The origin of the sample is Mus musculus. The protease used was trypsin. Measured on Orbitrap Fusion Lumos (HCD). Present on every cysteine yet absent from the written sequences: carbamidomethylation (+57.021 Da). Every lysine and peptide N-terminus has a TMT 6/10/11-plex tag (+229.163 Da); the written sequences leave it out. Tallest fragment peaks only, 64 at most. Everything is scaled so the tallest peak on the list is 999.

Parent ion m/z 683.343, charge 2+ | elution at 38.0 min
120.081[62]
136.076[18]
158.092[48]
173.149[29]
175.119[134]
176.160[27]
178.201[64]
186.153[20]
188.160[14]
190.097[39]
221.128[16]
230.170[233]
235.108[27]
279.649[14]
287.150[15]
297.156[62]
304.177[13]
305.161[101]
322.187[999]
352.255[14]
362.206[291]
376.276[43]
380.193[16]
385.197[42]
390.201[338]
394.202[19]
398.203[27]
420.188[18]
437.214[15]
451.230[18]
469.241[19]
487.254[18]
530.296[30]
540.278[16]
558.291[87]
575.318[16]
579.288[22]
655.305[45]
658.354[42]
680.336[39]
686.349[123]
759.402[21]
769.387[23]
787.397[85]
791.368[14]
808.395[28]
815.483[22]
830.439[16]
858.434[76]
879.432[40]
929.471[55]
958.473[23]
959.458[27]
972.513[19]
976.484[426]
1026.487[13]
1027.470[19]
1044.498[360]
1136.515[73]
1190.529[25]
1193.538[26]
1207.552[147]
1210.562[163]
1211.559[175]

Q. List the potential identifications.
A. CPAQTAADFR
Est. probability: 99%

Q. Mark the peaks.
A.
120.081  imm F
158.092  y1-NH3
175.119  y1
230.170  intact tag
297.156  internal PAQ
304.177  y2-H2O
305.161  y2-NH3
322.187  y2
362.206  a1
390.201  b1
398.203  internal PAQT
420.188  y3-NH3
437.214  y3
469.241  b2-H2O
487.254  b2
530.296  a3
540.278  b3-H2O
558.291  b3
579.288  y5
658.354  a4
680.336  y6
686.349  b4
759.402  a5
769.387  b5-H2O
787.397  b5
791.368  y7-NH3
808.395  y7
830.439  a6
858.434  b6
879.432  y8
929.471  b7
958.473  y9-H2O
959.458  y9-NH3
976.484  y9
1026.487  b8-H2O
1027.470  b8-NH3
1044.498  b8

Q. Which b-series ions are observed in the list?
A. b1, b2, b3, b4, b5, b6, b7 and b8.